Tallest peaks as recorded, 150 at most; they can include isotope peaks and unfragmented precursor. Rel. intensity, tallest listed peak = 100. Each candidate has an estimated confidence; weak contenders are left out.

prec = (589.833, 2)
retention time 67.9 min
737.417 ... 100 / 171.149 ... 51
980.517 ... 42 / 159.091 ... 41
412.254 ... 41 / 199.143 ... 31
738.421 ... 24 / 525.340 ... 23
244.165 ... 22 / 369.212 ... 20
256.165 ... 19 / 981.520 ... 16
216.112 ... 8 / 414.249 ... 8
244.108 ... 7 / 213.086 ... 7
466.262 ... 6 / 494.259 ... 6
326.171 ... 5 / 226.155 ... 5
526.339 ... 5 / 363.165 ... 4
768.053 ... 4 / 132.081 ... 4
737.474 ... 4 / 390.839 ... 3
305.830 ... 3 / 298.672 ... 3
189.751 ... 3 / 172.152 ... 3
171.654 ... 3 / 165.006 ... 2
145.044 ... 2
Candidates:
- VVGWPDLPAPK | 99%
Modified residues: none; Chemical formula: C57H87N13O14; Explained intensity: 90%; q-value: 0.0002; Protein: Photosynthetic reaction center subunit H (THSYN_31405, A0A2K8UJT6); Location: 51-61; Species: Candidatus Thiodictyon; Neutral mass: 1177.651 Da; Order not shown by the fragments: P5-D6, P8-A9, P10-K11
Assigned peaks:
159.091 → immonium W
171.149 → a2
172.152 → a2 iso1
199.143 → b2
213.086 → internal-PD
216.112 → internal-GW-CO
226.155 → y2-H2O
244.108 → internal-GW
244.165 → y2
256.165 → b3
326.171 → internal-PDL
369.212 → y7++
412.254 → y4
494.259 → internal-PDLPA
525.340 → y5
526.339 → y5 iso1
737.417 → y7
738.421 → y7 iso1
980.517 → y9
981.520 → y9 iso1

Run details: The sample was prepared from Candidatus Thiodictyon syntrophicum str. Cad16. Conditions of this sample: strain: Cad16T; genome: GCA_002813775.1; material: cells from in situ dialysis bag culture; medium: autotrophic Pfennig's medium II; setting: Lake Cadagno chemocline, in situ. Digestion was done with trypsin. The mass spectrometer used was Q Exactive, with HCD as the fragmentation method.